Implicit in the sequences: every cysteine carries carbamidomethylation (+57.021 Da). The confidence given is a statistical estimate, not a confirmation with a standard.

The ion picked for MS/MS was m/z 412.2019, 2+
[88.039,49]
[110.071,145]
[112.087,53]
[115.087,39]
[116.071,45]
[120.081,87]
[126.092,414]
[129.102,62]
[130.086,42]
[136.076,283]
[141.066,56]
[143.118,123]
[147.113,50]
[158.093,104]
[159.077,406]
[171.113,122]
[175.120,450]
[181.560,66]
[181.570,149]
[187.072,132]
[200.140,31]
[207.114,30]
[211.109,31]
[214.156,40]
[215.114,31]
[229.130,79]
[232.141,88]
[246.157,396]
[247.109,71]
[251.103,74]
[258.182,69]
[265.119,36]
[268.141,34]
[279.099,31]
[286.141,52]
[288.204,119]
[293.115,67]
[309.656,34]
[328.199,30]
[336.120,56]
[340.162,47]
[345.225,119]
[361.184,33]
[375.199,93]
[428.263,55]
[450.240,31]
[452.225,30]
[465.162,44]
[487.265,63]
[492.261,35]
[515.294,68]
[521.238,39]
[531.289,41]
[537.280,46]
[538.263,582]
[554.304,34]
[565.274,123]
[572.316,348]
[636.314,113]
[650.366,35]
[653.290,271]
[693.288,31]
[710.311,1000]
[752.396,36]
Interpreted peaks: 175.120 [y1 +R], 246.157 [y2 +A], 375.199 [y3 +E], 538.263 [y4 +Y], 653.290 [y5 +D], 710.311 [y6 +G], 171.113 [b2 +LG], 286.141 [b3 +D], 158.093 [y1-17], 229.130 [y2-17], 521.238 [y4-17], 693.288 [y6-17], 143.118 [a2], 251.103 [DY-28 internal], 265.119 [YE-28 internal], 279.099 [DY internal], 293.115 [YE internal], 336.120 [GDY internal], 465.162 [GDYE internal], 88.039 [Imm-D], 112.087 [Imm-R-17], 136.076 [Imm-Y]
Potential peptides:
#1 LGDYEAR, 99%
Modifications: none
Chemical formula: C35H54N10O13
Precursor error: +2.5 ppm
Intensity explained: 53%
Bond coverage: 6 of 6
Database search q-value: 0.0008
Organism: Saccharomyces cerevisiae
Order taken from the database: none

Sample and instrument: organism=Saccharomyces cerevisiae. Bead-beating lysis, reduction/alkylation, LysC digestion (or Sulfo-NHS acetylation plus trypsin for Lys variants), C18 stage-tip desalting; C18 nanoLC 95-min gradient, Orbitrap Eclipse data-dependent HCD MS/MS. Sample conditions: material: cells; medium: medium lacking leucine and uracil. Digested with trypsin. Peptides were fragmented with HCD and the spectra were recorded on Orbitrap Eclipse.